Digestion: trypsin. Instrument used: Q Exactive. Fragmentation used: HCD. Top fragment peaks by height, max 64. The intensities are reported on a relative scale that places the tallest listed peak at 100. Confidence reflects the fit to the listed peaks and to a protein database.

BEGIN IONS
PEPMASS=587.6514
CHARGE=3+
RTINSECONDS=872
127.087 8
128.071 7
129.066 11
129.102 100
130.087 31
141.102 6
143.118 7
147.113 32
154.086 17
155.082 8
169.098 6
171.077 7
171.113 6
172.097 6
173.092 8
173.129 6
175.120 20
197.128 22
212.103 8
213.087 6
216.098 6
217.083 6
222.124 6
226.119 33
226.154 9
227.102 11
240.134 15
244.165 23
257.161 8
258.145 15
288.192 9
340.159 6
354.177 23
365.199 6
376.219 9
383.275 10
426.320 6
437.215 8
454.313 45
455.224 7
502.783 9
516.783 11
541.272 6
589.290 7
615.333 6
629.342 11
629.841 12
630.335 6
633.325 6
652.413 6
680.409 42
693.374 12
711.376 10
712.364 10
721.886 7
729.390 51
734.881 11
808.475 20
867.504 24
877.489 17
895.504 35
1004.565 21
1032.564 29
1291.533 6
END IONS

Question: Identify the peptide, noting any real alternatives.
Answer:
1. RLLAPEAGSHPQQTQK [very high]

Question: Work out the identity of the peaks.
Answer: 127.09: b2-NH3++; 129.07: AG internal; 129.10: y1-H2O+; 130.09: y1-NH3+; 141.10: AP-CO internal; 147.11: y1+; 169.10: AP internal; 216.10: AGS internal; 226.12: PQ internal; 227.10: PE internal; 257.16: y2-H2O+; 258.15: y2-NH3+; 354.18: PQQ internal; 365.20: y6++; 376.22: y3+; 383.28: b3+; 426.32: a4+; 454.31: b4+; 455.22: PQQT internal; 516.78: b10++; 541.27: y10++; 629.34: b12++; 629.84: b12++ M+1; 652.41: a6+; 680.41: b6+; 693.37: b13++; 711.38: y6-H2O+; 712.36: y6-NH3+; 729.39: y6+; 734.88: b14-H2O++; 808.48: b8+; 867.50: a9+; 877.49: b9-H2O+; 895.50: b9+; 1004.57: a10+; 1032.56: b10+

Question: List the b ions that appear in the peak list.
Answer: b3, b4, b6, b8, b9, b10, b12 and b13.

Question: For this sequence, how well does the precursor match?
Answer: The calculated m/z comes out at 587.6516, for an error of -0.3 ppm.

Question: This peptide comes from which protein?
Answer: Torsin-1A-interacting protein 2 (TOR1AIP2, Q8NFQ8), residues 180 to 195.

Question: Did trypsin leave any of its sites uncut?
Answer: Missed cleavage count: 1; located after R1.